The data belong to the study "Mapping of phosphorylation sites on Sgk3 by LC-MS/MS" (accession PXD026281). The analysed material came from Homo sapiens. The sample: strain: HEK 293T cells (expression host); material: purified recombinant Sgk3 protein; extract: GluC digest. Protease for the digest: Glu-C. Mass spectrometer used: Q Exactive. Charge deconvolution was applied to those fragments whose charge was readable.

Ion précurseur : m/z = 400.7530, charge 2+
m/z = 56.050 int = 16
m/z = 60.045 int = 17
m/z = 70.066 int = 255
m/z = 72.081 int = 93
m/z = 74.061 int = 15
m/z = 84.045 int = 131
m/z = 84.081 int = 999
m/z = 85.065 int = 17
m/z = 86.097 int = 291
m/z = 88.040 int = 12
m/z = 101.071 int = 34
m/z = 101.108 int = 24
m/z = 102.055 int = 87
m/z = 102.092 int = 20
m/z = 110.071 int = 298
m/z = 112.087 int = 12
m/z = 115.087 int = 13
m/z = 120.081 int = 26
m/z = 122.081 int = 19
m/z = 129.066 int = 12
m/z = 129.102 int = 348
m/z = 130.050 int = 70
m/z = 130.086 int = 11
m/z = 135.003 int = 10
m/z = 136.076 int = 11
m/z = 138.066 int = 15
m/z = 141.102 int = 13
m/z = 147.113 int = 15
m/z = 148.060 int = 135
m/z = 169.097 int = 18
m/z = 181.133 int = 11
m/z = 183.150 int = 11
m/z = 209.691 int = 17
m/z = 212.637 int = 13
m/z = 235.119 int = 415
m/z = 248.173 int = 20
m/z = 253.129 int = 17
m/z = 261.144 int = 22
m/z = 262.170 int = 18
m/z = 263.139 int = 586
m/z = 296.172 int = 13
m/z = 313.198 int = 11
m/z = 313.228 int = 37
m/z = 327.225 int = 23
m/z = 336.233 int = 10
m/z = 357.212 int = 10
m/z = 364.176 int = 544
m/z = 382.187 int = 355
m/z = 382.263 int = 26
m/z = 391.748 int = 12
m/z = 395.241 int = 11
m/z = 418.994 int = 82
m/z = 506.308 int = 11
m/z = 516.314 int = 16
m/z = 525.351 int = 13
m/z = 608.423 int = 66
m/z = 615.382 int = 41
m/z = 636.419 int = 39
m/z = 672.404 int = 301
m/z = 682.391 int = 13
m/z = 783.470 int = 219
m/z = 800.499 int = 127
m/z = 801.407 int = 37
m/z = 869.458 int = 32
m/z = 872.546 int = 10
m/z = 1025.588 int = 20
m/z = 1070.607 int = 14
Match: KGVRVLE
Match confidence: high
PTMs: none
Monoisotopic mass: 799.4916 Da
Backbone bonds with an ion: 5 of 6
Residues the ladder does not order: R4-V5
Assignments:
m/z 72.08: Imm-V
m/z 84.05: Imm-E-H2O
m/z 84.08: Imm-K-NH3
m/z 86.10: Imm-L/I
m/z 101.11: a1
m/z 102.06: Imm-E
m/z 112.09: Imm-R-NH3
m/z 130.05: y1-H2O
m/z 148.06: y1
m/z 169.10: b2-NH3
m/z 212.64: b4-NH3 2+
m/z 261.14: y2
m/z 262.17: b5-NH3 2+
m/z 327.23: b6 2+
m/z 391.75: prec-H2O 2+
m/z 516.31: y4
m/z 615.38: y5
m/z 636.42: b6-NH3
m/z 672.40: y6
m/z 800.50: prec